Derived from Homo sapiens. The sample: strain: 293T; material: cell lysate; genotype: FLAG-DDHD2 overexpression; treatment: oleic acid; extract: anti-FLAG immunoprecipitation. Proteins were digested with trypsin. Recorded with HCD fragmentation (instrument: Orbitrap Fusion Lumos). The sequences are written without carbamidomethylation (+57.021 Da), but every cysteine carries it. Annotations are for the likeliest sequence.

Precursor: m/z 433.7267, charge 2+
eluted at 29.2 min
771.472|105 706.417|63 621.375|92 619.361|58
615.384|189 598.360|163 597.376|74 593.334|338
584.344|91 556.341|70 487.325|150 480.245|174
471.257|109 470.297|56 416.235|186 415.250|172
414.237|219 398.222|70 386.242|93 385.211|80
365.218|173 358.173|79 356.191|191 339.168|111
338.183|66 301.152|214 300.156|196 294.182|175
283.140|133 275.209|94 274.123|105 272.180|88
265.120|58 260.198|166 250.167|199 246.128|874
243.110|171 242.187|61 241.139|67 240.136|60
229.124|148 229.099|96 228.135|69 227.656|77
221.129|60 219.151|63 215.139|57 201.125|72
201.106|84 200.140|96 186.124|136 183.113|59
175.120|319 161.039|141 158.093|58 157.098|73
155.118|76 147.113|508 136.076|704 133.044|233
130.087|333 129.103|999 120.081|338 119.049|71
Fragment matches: 147.11 -> y1 +K | 294.18 -> y2 +F | 365.22 -> y3 +A | 480.25 -> y4 +D | 593.33 -> y5 +L | 706.42 -> y6 +I | 274.12 -> b2 +CI | 129.10 -> y1-H2O | 130.09 -> y1-NH3 | 133.04 -> a1 | 246.13 -> a2 | 300.16 -> int. LDA | 120.08 -> imm. F
Top candidate: CILDAFK
Est. probability: 0.99
PTMs: only the fixed ones
Molecular formula: C39H63N9O11S
Theoretical neutral mass: 865.4368 Da
Share of listed intensity explained: 42%
Backbone bonds with an ion: 6 of 6
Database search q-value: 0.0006
Source protein: Antiviral innate immune response receptor RIG-I (RIGI, O95786)
Residues: 680-686
Species: Homo sapiens
Likely also present: GKDLIGVQNLLK, 3+, precursor 433.27. Ions: 186.12 -> b2 | 260.20 -> y2 | 301.15 -> b3 | 414.24 -> b4 | 487.33 -> y4 | 584.34 -> b6 | 615.38 -> y5 | 771.47 -> y7